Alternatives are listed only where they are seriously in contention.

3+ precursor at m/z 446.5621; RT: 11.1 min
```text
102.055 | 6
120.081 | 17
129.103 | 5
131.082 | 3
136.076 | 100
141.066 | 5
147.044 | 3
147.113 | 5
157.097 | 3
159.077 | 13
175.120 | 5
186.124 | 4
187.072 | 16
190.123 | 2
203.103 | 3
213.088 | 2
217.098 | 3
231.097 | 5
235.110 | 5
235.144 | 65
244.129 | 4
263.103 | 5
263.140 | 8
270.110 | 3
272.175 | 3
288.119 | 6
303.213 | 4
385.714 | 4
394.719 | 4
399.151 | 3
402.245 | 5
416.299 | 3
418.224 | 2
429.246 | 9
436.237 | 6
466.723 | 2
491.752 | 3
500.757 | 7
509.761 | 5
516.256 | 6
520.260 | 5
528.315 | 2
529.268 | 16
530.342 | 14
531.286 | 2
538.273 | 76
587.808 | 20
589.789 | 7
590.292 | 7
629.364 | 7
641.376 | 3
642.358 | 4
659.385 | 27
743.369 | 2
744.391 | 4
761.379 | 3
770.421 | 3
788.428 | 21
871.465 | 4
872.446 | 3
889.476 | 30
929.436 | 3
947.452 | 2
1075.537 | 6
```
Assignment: YVGETEENLRK, near certain, 99%
Modified residues: none
Theoretical neutral mass: 1336.6623 Da
Bond coverage: 10 of 10
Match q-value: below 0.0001
Species: Methanococcus maripaludis
Neutral mass: 1336.664 Da
Order taken from the database: none
Peak assignments:
```text
102.055 | 6 <imm E>
120.081 | 17 <none>
129.103 | 5 <y1-H2O>
131.082 | 3 <none>
136.076 | 100 <imm Y>
141.066 | 5 <none>
147.044 | 3 <none>
147.113 | 5 <y1>
157.097 | 3 <int. VG>
159.077 | 13 <int. GE-CO>
175.120 | 5 <none>
186.124 | 4 <none>
187.072 | 16 <int. GE>
190.123 | 2 <none>
203.103 | 3 <int. ET-CO>
213.088 | 2 <int. ET-H2O>
217.098 | 3 <none>
231.097 | 5 <int. ET>
235.110 | 5 <none>
235.144 | 65 <a2>
244.129 | 4 <none>
263.103 | 5 <none>
263.140 | 8 <b2>
270.110 | 3 <int. GET-H2O>
272.175 | 3 <none>
288.119 | 6 <int. GET>
303.213 | 4 <y2>
385.714 | 4 <y6-H2O^2>
394.719 | 4 <y6^2>
399.151 | 3 <none>
402.245 | 5 <none>
416.299 | 3 <y3>
418.224 | 2 <none>
429.246 | 9 <none>
436.237 | 6 <y7-H2O^2>
466.723 | 2 <none>
491.752 | 3 <none>
500.757 | 7 <y8-H2O^2>
509.761 | 5 <y8^2>
516.256 | 6 <none>
520.260 | 5 <none>
528.315 | 2 <none>
529.268 | 16 <y9-H2O^2>
530.342 | 14 <y4>
531.286 | 2 <none>
538.273 | 76 <y9^2>
587.808 | 20 <y10^2>
589.789 | 7 <none>
590.292 | 7 <none>
629.364 | 7 <none>
641.376 | 3 <y5-H2O>
642.358 | 4 <y5-NH3>
659.385 | 27 <y5>
743.369 | 2 <none>
744.391 | 4 <none>
761.379 | 3 <none>
770.421 | 3 <y6-H2O>
788.428 | 21 <y6>
871.465 | 4 <y7-H2O>
872.446 | 3 <y7-NH3>
889.476 | 30 <y7>
929.436 | 3 <none>
947.452 | 2 <none>
1075.537 | 6 <y9>
```

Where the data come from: The study covers Nitratidesulfovibrio vulgaris str. Hildenborough and Methanococcus maripaludis S2. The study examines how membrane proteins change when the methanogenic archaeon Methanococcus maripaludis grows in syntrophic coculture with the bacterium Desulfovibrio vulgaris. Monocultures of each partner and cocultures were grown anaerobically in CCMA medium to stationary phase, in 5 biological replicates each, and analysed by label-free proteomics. Sample details: treatment: monoculture; material: whole cells; medium: CCMA medium, anaerobic, 37 °C; time: stationary phase. The digestion used trypsin. Tandem mass spectra were obtained on Orbitrap Exploris 480 by means of HCD fragmentation.